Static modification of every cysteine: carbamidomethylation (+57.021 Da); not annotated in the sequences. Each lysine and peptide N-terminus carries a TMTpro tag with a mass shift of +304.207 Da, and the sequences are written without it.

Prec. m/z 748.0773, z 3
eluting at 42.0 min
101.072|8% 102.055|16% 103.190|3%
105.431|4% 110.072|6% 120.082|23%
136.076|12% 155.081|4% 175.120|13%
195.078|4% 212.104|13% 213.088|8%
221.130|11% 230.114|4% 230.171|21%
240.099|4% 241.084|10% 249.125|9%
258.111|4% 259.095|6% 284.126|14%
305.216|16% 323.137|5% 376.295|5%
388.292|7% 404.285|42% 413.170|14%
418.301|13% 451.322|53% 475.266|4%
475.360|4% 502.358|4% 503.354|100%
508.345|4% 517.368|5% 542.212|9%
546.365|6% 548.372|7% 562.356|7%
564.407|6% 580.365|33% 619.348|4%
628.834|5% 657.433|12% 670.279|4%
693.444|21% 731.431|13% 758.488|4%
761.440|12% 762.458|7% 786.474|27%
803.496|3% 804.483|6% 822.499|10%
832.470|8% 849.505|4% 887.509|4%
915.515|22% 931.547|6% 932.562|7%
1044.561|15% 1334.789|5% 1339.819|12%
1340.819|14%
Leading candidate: VVPGEEEQTFEIEK
Assignment confidence: firm, 99%
PTMs: only the fixed ones
Chemical formula: C88[13C]14H162N18[15N]4O33
Precursor mass error: +3.3 ppm
Share of listed intensity explained: 67%
Taxon: Mus musculus
Order not shown by the fragments: P3-G4, Q8-F10
What each peak is:
- immonium Q, 101.072
- immonium E, 102.055
- immonium F, 120.082
- int PG, 155.081
- int QT-H2O, 212.104
- int TF-CO, 221.130
- int QT, 230.114
- int EQ-H2O, 240.099
- int EE-H2O, 241.084
- int TF, 249.125
- int EQ, 258.111
- int EE, 259.095
- int PGE, 284.126
- whole tag, 305.216
- b1, 404.285
- int PGEE, 413.170
- y1, 451.322
- a2, 475.360
- b2, 503.354
- int PGEEE, 542.212
- y2-H2O, 562.356
- y2, 580.365
- b4, 657.433
- y3, 693.444
- b5, 786.474
- y4-H2O, 804.483
- y4, 822.499
- b6, 915.515
- b7, 1044.561

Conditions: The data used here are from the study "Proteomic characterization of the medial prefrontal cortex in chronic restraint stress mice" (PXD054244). Species: Mus musculus. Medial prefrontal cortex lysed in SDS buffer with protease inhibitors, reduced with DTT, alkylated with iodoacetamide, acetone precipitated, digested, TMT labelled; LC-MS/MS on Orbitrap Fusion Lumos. Sample conditions: material: medial prefrontal cortex. Protein digestion was performed with trypsin. Instrument of acquisition: Orbitrap Fusion Lumos.